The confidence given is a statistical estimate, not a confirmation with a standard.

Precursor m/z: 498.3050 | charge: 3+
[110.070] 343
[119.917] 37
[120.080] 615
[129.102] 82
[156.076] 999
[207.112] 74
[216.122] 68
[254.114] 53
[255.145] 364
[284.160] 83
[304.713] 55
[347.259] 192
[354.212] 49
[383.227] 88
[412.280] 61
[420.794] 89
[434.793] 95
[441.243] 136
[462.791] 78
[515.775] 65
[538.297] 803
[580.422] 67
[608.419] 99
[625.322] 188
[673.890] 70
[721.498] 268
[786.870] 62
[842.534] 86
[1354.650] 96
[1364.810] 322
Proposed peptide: KPRLLLFSPSVVH, very high, 99%
Modified residues: none
Elemental formula: C71H117N19O16
Intensity explained: 80%
Cleavages seen: 9 of 12
Precursor neutral mass: 1491.893 Da
Order taken from the database: P2-L5
Assigned peaks: 156.076 = y1 +H | 255.145 = y2 +V | 354.212 = y3 +V | 441.243 = y4 +S | 538.297 = y5 +P | 625.322 = y6 +S | 1364.810 = y12 | 608.419 = b5 | 304.713 = b5^2 | 721.498 = b6 +L | 434.793 = b7^2 +F | 673.890 = y12-H2O^2 | 284.160 = internal PSV | 383.227 = internal PSVV | 110.070 = immonium H | 120.080 = immonium F

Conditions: Species of origin: Homo sapiens. The peptides were analyzed without enzymatic digestion. MS/MS acquired on Q Exactive.